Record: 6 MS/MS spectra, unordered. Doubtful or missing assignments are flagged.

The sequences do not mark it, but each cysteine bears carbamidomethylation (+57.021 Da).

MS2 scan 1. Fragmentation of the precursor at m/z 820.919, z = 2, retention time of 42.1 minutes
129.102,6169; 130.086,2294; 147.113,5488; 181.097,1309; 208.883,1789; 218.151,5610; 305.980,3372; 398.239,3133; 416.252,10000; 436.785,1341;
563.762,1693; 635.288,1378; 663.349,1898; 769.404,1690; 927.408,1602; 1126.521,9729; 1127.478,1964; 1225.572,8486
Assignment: LSDGSAYRFEVPTAK
Confidence in the match: fairly high
Bonds covered: 5 of 14
From protein: COMM domain-containing protein 5 (COMMD5, Q9GZQ3)
Protein positions: 182-196
Stretches of unproven order: L1-D3, G4-E10, P12-T13
What each peak is:
  129.10 y1-H2O
  130.09 y1-NH3
  147.11 y1
  218.15 y2
  398.24 y4-H2O
  416.25 y4
  563.76 b10²⁺
  663.35 y12²⁺
  1126.52 b10

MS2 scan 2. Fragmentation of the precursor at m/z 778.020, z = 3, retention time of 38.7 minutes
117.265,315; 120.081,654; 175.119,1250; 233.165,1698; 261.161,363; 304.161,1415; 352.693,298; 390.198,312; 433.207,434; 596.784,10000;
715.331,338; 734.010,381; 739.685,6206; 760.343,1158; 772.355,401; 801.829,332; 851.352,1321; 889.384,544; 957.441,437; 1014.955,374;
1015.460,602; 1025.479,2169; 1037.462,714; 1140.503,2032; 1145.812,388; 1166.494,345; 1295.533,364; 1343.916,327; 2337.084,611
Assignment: DGPPLRGSNMDFREPTEEER
Confidence in the match: fairly high
Bonds covered: 8 of 19
From protein: Eukaryotic translation initiation factor 4H (EIF4H, Q15056)
Protein positions: 186-205
Stretches of unproven order: G2-M10, F12-R13, P15-E17
What each peak is:
  120.08 F immonium
  175.12 y1
  304.16 y2
  433.21 y3
  596.78 y9²⁺
  739.69 y19³⁺
  760.34 y6
  772.36 parent-NH3³⁺
  889.38 y7
  1014.96 b18²⁺
  1015.46 b18²⁺+i
  1025.48 b10
  1140.50 b11

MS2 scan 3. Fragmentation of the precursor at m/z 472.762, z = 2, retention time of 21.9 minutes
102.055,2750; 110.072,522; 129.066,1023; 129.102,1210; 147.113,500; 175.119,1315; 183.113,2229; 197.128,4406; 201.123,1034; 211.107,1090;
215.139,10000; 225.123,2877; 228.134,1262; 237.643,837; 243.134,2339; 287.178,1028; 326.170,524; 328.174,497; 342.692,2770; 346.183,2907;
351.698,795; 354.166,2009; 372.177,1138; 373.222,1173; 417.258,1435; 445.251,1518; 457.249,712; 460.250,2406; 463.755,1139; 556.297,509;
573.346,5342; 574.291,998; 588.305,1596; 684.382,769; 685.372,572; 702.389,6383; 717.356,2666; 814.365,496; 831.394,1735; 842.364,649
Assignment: EIEVGGGRK
Confidence in the match: high
Bonds covered: 5 of 8
From protein: Small ribosomal subunit protein eS7 (RPS7, P62081)
Protein positions: 50-58
Stretches of unproven order: E1-I2, G6-R8
What each peak is:
  102.06 a1
  129.10 y1-H2O
  147.11 y1
  215.14 a2
  225.12 b2-H2O
  237.64 y5²⁺
  243.13 b2
  287.18 y6²⁺
  328.17 internal-GGGR
  342.69 y7-H2O²⁺
  351.70 y7²⁺
  354.17 b3-H2O
  372.18 b3
  417.26 y4
  457.25 y5-NH3
  463.76 parent-H2O²⁺
  573.35 y6
  684.38 y7-H2O
  702.39 y7
Probably mixed in: LNEQSPTR, 2+, precursor 472.74. Ions: y1 175.12, b2 228.13, y3 373.22, y4 460.25, y6 717.36, y7 831.39

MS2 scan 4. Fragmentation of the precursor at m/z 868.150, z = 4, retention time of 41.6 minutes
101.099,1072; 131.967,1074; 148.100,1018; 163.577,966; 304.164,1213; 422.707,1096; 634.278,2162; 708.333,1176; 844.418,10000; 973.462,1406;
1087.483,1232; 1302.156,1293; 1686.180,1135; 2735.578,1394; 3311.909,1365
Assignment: LAEQAERYDDM[+15.9949]AAAM[+15.9949]KNVTELNEPLSNEER
Confidence in the match: low
What each peak is:
  304.16 y2
  422.71 y7²⁺
  634.28 y5
  844.42 y7
  973.46 y8
  1087.48 y9

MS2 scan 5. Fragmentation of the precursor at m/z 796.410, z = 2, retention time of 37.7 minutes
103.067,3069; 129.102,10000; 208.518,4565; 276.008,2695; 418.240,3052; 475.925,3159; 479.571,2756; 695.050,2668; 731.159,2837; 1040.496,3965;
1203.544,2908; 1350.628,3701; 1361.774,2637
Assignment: KLFYSTFATDDRK
Confidence in the match: fairly high
Bonds covered: 4 of 12
From protein: Enoyl-CoA hydratase, mitochondrial (ECHS1, P30084)
Protein positions: 261-273
Stretches of unproven order: K1-L2, S5-D10, D11-K13
What each peak is:
  129.10 y1-H2O
  418.24 y3
  1040.50 y9
  1203.54 y10
  1350.63 y11

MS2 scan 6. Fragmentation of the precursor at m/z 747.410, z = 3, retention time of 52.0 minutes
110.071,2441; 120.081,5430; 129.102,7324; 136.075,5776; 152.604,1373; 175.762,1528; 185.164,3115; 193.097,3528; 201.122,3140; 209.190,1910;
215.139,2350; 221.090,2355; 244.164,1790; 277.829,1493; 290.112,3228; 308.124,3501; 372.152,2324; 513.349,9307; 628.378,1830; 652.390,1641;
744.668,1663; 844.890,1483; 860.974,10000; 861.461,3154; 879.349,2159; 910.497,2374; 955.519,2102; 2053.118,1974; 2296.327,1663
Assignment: GYSLVSGGTDNHLVLVDLRPK
Confidence in the match: fairly high
Bonds covered: 8 of 20
From protein: Serine hydroxymethyltransferase, mitochondrial (SHMT2, P34897)
Protein positions: 369-389
Stretches of unproven order: G1-Y2, S6-D10, N11-V16, L18-R19, P20-K21
What each peak is:
  110.07 H immonium
  129.10 y1-H2O
  136.08 Y immonium
  193.10 a2
  201.12 internal-SL
  221.09 b2
  244.16 y2
  290.11 b3-H2O
  308.12 b3
  513.35 y4
  628.38 y5
  652.39 y11²⁺
  860.97 y16²⁺
  910.50 y17²⁺

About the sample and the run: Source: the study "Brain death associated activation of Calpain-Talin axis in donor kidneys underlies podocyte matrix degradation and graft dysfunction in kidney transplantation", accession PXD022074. The sample is from Homo sapiens. Protease for the digest: trypsin. Data acquired on Q Exactive HF.